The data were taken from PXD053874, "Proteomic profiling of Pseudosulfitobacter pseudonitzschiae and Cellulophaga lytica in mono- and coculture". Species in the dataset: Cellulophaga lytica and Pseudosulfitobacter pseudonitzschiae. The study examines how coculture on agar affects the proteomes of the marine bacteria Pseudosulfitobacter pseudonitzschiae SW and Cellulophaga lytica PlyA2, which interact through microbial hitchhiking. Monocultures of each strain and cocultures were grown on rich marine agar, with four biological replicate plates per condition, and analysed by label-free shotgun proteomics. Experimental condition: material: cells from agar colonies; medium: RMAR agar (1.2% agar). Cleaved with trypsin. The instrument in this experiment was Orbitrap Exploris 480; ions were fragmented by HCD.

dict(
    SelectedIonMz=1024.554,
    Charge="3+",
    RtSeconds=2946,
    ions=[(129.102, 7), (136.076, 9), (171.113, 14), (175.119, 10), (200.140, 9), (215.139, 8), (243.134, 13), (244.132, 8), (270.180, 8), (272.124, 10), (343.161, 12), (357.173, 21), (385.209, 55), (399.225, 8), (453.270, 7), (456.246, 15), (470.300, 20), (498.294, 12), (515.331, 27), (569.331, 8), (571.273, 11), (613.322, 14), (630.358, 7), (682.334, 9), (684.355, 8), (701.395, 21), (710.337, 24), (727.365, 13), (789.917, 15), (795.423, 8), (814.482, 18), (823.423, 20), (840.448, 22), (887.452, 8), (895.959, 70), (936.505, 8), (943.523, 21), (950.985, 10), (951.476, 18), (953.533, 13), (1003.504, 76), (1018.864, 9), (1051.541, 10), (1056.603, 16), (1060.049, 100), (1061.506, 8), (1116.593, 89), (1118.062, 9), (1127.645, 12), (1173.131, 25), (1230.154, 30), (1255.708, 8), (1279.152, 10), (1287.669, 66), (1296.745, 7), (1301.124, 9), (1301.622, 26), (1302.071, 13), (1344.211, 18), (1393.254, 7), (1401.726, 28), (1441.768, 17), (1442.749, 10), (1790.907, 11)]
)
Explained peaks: 175.12 y1 +R; 515.33 y4 +NLI; 630.36 y5 +D; 701.40 y6 +A; 814.48 y7 +I; 943.52 y8 +E; 1056.60 y9 +L; 1127.65 y10 +A; 1255.71 y11 +Q; 1441.77 y13 +GE; 789.92 y14++ +H; 1790.91 y16 +PD; 895.96 y16++; 1003.50 y18++ +SQ; 1060.05 y19++ +I; 1116.59 y20++ +I; 1173.13 y21++ +L; 1230.15 y22++ +N; 1287.67 y23++ +D; 1344.21 y24++ +I; 1401.73 y25++ +D; 171.11 b2 +LG; 270.18 b3 +V; 385.21 b4 +D; 498.29 b5 +I; 613.32 b6 +D; 727.37 b7 +N; 840.45 b8 +L; 953.53 b9 +I; 1279.15 b24++; 887.45 y16-NH3++; 950.99 y17-H2O++; 951.48 y17-NH3++; 1051.54 y19-NH3++; 1442.75 y26-NH3++; 710.34 b7-NH3; 823.42 b8-NH3; 936.51 b9-NH3; 470.30 a5; 1018.86 p-NH3+++; 215.14 int LE-CO; 243.13 int LE; 272.12 int GVD; 343.16 int IDN; 456.25 int IDNL
Interpretation: LGVDIDNLIISQPDHGEQALEIADNLIR
Confidence in the match: high, 90%
Modifications: none; Elemental formula: C133H219N37O46; Source protein: Protein RecA (recA, F0RHY0); Protein positions: 128-155; Observed mass: 3070.640 Da; Stretches of unproven order: L1-G2, S11-Q12, P13-D14, G16-E17, N25-I27